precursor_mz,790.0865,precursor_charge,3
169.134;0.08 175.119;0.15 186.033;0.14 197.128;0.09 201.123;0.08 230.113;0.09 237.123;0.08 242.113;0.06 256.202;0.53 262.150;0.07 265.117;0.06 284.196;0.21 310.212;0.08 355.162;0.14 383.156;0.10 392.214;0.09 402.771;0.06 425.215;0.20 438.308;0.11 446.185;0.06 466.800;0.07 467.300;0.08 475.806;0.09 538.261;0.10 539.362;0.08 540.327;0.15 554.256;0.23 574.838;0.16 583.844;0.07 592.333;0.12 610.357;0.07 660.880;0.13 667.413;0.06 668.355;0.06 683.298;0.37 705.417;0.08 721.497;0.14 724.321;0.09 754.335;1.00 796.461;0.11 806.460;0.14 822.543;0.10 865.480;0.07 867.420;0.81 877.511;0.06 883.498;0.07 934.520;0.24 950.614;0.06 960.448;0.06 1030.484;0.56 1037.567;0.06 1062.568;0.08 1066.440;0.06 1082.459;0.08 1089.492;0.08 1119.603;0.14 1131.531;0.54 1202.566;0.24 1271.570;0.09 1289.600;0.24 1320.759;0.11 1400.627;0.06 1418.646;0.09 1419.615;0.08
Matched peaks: 754.335 [y6], 867.420 [y7], 1030.484 [y8], 1131.531 [y9], 256.202 [a2], 683.298 [y5], 1289.600 [y11], 1202.566 [y10], 554.256 [y4], 284.196 [b2], 425.215 [y3], 574.838 [b10-H2O(2+)], 175.119 [y1], 540.327 [b9(2+)], 721.497 [b6], 660.880 [b12-H2O(2+)], 1320.759 [b12-H2O], 438.308 [int(IKPV)], 822.543 [b7], 197.128 [int(PV)], 1418.646 [y12], 475.806 [b8(2+)], 230.113 [int(TQ)], 237.123 [int(TY-CO)], 169.134 [int(PV-CO)], 310.212 [int(PVL)], 583.844 [b10(2+)], 610.357 [b11-H2O(2+)], 466.800 [b8-H2O(2+)], 262.150 [y2], 265.117 [int(TY)], 446.185 [int(TQES)], 402.771 [b7-H2O(2+)], 1400.627 [y12-H2O]
Match: [Carbamidomethyl]-IIKPVLTQESATYIAEEYSR
Estimated probability: 0.60

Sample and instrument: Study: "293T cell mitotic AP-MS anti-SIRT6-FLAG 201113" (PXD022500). Sample organism: Homo sapiens. The sample was digested using trypsin. Spectra from Q Exactive HF, fragmentation method HCD.